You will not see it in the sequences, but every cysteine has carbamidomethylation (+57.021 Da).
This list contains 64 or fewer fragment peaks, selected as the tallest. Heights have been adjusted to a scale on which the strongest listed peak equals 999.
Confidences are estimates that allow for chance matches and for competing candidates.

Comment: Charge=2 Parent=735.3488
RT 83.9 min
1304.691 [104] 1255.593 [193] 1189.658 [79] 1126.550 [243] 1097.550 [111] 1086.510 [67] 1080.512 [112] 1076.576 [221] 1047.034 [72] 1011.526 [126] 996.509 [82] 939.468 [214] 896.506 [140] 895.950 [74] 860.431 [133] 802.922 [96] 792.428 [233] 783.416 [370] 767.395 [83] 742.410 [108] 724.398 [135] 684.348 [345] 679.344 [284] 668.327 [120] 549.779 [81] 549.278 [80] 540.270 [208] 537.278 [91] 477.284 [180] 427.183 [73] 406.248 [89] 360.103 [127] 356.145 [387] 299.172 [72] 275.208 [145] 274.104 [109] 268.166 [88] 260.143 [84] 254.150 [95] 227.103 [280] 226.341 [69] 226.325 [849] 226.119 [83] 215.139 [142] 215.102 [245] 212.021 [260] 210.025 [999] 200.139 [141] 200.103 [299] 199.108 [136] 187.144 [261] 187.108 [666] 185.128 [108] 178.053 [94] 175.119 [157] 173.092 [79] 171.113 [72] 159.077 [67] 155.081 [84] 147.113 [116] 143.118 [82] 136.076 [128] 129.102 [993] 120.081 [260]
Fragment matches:
* 120.081 = imm. F
* 175.119 = y(1)
* 187.108 = a(2)
* 215.102 = b(2)
* 360.103 = int EDD
* 537.278 = y(4)
* 684.348 = y(5)
* 783.416 = y(6)
* 896.506 = y(7)
* 1011.526 = y(8)
* 1126.550 = y(9)
* 1255.593 = y(10)
Proposed peptide: N[+0.9840]VEDDIVFNTFR
Match confidence: 0.98
Precursor mass error: -0.3 ppm | Matched intensity: 24% | Source protein: Pro-MCH (Pmch, P14200) | Residues: 32-43 | Taxon: Rattus norvegicus | Measured neutral mass: 1468.683 Da

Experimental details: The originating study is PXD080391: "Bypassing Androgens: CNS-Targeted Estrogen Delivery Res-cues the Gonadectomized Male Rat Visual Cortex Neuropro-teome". organism=Rattus norvegicus. Sample conditions: strain: Brown Norway; material: visual cortex. The proteins had been digested by trypsin. The experiment used Orbitrap Exploris 480 as its mass spectrometer.